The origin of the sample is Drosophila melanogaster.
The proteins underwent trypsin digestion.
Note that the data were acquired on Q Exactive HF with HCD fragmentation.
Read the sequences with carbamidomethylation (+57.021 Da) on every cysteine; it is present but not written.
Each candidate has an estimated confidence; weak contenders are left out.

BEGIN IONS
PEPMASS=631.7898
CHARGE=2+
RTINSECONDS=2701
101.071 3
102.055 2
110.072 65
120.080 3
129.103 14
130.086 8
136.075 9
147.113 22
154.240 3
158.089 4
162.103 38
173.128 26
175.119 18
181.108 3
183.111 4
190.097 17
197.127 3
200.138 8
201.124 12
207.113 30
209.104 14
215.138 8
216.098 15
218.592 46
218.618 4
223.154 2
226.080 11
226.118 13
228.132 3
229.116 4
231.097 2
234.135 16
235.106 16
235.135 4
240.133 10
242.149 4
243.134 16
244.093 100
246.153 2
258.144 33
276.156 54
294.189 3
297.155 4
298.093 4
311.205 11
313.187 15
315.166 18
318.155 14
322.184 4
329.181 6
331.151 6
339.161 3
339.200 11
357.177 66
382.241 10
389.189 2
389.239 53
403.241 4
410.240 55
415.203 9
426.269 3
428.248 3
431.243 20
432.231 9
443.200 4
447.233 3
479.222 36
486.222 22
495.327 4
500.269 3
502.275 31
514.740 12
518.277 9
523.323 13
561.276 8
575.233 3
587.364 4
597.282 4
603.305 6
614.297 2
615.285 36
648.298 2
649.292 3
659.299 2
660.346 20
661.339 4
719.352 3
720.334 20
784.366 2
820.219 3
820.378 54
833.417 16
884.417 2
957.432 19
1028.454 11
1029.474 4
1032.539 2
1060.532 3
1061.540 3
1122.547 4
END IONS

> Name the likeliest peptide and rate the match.
SFAHCVEWAR, probability 99%

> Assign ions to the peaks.
| m/z | ion |
|---|---|
| 175.12 | y1 +R |
| 246.15 | y2 +A |
| 432.23 | y3 +W |
| 561.28 | y4 +E |
| 660.35 | y5 +V |
| 820.38 | y6 +C |
| 957.43 | y7 +H |
| 479.22 | y7(2+) |
| 1028.45 | y8 +A |
| 514.74 | y8(2+) |
| 235.11 | b2 +SF |
| 443.20 | b4 +AH |
| 415.20 | y3-NH3 |
| 207.11 | a2 |
| 102.06 | immonium E |
| 110.07 | immonium H |
| 120.08 | immonium F |

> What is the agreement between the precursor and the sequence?
The deviation from the calculated m/z of 631.7904 is -0.9 ppm.

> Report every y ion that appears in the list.
y1, y2, y3, y4, y5, y6, y7 and y8.

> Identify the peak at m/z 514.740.
m/z 514.740 = y8(2+); the last 8 residues (AHCVEWAR), charge 2+.